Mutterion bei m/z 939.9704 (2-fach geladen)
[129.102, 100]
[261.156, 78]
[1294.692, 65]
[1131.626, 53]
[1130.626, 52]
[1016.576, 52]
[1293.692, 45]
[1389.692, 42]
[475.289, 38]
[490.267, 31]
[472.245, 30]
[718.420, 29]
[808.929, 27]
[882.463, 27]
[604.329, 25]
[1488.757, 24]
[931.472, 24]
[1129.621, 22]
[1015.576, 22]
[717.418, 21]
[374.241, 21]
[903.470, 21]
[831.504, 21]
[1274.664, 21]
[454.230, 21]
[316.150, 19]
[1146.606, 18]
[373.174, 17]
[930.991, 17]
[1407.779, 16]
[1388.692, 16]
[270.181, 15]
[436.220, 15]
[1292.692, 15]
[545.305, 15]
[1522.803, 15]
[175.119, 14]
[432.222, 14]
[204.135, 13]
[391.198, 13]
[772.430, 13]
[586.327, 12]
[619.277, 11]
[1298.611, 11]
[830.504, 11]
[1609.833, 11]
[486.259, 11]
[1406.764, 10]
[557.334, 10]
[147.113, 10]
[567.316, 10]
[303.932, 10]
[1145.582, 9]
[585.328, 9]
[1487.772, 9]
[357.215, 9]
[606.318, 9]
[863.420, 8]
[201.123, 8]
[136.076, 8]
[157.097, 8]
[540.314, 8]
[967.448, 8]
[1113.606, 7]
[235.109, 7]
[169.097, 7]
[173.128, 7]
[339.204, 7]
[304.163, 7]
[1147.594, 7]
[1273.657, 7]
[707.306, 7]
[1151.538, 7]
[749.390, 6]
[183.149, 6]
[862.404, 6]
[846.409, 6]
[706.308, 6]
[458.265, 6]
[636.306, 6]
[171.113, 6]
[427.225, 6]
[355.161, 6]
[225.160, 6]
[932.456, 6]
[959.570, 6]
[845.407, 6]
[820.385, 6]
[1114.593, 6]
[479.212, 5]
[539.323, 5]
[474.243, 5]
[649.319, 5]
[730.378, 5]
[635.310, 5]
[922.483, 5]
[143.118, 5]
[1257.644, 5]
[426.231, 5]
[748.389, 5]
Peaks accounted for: y1+ +R 175.119 | y2+ +E 304.163 | y3+ +Q 432.222 | y4+ +I 545.305 | y6+ +NI 772.430 | y7+ +M 903.470 | y9+ +EI 1145.582 | y10+ +Q[Deamidated] 1274.664 | y11+ +D 1389.692 | y12+ +V 1488.757 | y13++ +K 808.929 | y14++ +F 882.463 | b3+ +DFK 391.198 | b4+ +V 490.267 | a2+ 235.109 | parent-NH3++ 931.472
Match: DFKVDQ[Deamidated]EIMNIIQER
How sure: 0.85
Other possibilities: DFKVDQEIMNIIQER as its M+1 isotope (0.10)
Deamidation and a 13C precursor both add about 1 Da.
Modified residues: deamidation on Q6
Error: +3.7 ppm
Share of listed intensity explained: 19%
Bond coverage: 12 of 14
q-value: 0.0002
From protein: NADH dehydrogenase [ubiquinone] 1 beta subcomplex subunit 10 (Ndufb10, Q9DCS9)
Location: 95-109
Precursor neutral mass: 1877.926 Da
Residues whose order the peaks leave open: E7-I8, N10-I11

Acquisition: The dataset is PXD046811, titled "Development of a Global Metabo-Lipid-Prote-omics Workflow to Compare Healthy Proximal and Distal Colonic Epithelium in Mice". The sample under study is from Mus musculus. Conditions of this sample: genotype: wild type; health: healthy. For digestion, trypsin was used. Recorded with HCD fragmentation (instrument: Q Exactive HF-X).